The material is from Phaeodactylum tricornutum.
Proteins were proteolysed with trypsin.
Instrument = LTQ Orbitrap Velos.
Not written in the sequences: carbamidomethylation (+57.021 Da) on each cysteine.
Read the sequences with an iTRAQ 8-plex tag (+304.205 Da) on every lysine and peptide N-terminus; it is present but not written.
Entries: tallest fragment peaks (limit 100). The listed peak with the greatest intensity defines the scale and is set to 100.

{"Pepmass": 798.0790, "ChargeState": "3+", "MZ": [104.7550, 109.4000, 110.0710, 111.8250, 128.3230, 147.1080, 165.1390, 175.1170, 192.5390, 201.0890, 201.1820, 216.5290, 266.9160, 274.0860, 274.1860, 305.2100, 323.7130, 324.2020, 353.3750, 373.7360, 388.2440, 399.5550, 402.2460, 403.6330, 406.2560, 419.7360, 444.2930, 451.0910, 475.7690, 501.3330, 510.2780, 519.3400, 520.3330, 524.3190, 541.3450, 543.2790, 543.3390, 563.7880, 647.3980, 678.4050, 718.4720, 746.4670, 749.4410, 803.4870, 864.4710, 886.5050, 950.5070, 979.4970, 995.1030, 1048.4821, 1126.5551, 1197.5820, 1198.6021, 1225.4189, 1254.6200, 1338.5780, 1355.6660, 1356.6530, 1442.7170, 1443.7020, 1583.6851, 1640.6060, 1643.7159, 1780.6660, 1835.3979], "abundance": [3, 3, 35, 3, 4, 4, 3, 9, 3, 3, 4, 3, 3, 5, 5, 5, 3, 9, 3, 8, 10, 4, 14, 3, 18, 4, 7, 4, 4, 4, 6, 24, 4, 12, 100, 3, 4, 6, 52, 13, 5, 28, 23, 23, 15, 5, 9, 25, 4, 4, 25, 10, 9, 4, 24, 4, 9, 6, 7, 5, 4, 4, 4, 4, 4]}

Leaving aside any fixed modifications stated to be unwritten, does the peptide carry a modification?
Yes, as follows: oxidation on M6.

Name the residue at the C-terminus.
Arginine, i.e. R.

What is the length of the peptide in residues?
Peptide length = 20 residues.

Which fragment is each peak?
* 175.1170 = y1
* 274.1860 = y2
* 444.2930 = y4
* 541.3450 = y5
* 678.4050 = y6
* 749.4410 = y7
* 864.4710 = y8
* 979.4970 = y9
* 1126.5551 = y10
* 563.7880 = y10++
* 1197.5820 = y11
* 1254.6200 = y12
* 1355.6660 = y13
* 1442.7170 = y14
* 406.2560 = b1
* 519.3400 = b2
* 647.3980 = b3
* 746.4670 = b4
* 803.4870 = b5
* 524.3190 = y5-NH3
* 501.3330 = b2-H2O
* 718.4720 = a4
* 110.0710 = Imm-H
* 305.2100 = intact tag

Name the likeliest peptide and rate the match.
TIQVGM(ox)STGAFDDAHPGIVR [very high]

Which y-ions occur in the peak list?
y1, y2, y4, y5, y6, y7, y8, y9, y10, y11, y12, y13 and y14.

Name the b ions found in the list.
b1, b2, b3, b4 and b5.